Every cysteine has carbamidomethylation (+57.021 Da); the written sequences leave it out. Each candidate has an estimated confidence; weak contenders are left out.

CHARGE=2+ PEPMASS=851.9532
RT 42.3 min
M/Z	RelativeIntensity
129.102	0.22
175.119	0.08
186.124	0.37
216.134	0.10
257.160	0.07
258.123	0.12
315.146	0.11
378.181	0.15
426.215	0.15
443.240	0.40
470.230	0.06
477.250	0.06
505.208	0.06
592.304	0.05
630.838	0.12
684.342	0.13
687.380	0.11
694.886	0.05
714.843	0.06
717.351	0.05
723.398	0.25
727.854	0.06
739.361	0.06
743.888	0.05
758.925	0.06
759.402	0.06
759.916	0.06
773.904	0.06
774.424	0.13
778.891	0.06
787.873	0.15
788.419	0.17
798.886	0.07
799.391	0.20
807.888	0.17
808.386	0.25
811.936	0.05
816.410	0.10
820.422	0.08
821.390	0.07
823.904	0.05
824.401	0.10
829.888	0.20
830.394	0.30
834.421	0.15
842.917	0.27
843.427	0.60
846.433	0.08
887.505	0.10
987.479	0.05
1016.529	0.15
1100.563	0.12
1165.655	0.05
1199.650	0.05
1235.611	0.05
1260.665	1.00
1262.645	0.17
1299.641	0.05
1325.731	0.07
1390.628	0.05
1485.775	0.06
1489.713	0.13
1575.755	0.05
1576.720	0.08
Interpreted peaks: y1-H2O+ = 129.102; internal GK = 186.124; internal AGK = 257.160; b2+ = 258.123; b3+ = 315.146; y3+ = 378.181; b4-NH3+ = 426.215; b4+ = 443.240; y4+ = 477.250; y11++ = 630.838; y6+ = 687.380; y12++ = 694.886; y13++ = 723.398; y14++ = 758.925; y7+ = 774.424; b14++ = 778.891; b7-NH3+ = 799.391; b7+ = 816.410; y8+ = 887.505; b9+ = 1016.529; y11+ = 1260.665; b12+ = 1325.731; b13+ = 1485.775
Candidate sequences:
- WAGKPFELSPLVCAK (confidence 99%)
Modifications: only the fixed ones
Elemental formula: C80H123N19O20S
Error: +0.4 ppm
Explained intensity: 47%
Bond coverage: 11 of 14

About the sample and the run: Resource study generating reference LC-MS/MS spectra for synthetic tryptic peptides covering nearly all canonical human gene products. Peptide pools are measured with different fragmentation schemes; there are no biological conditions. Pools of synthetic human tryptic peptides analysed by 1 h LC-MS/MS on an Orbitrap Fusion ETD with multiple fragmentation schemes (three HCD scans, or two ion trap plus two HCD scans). Conditions of this sample: run type: standard. For these spectra the fragmentation method was HCD. No biological sample was used; the peptides were synthesised.